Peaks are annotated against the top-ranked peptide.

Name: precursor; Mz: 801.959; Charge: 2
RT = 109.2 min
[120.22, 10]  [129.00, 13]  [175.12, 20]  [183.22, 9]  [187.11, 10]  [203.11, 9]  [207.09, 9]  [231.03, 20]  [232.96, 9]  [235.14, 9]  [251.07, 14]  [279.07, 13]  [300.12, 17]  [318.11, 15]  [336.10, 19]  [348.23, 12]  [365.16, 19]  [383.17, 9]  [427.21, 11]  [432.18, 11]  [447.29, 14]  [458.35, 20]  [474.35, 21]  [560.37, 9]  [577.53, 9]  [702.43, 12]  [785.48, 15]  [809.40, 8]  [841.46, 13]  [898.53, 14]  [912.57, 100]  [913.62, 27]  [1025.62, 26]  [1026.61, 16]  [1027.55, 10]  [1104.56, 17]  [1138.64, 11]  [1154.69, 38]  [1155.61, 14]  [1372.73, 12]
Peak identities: y1 +R (175.12); y4 +SLV (474.35); y6 +LD (702.43); y8 +PI (912.57); y9 +L (1025.62); y10 +L (1138.64); y12 +SF (1372.73); b2 +TE (231.03); b3 +S (318.11); b3-H2O (300.12); b4-H2O (447.29); b5-H2O (560.37); a2 (203.11); immonium F (120.22); y8 iso1 (913.62); y9 iso1 (1026.61)
Peptide: TESFLLPILDSLVR - 99%
Matched intensity: 51%
Backbone bonds with an ion: 8 of 13
Protein: DEAD/DEAH box helicase-like protein (MSMEI_1219, I7F7Y5)
Organism: Mycolicibacterium smegmatis
Measured neutral mass: 1601.903 Da
Order not fixed by the main ion series: T1-E2, P7-I8, L9-D10, S11-V13

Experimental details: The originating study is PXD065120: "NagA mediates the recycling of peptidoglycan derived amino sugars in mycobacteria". Biological source: Mycolicibacterium smegmatis. Sample details: material: whole cells; medium: Middlebrook 7H9; time: mid-exponential phase (OD600 0.8); genotype: nagA deletion mutant. Peptides were generated by digestion with trypsin. Instrument | Orbitrap Fusion. Fragments were measured at unit resolution, so match them within 0.5 m/z.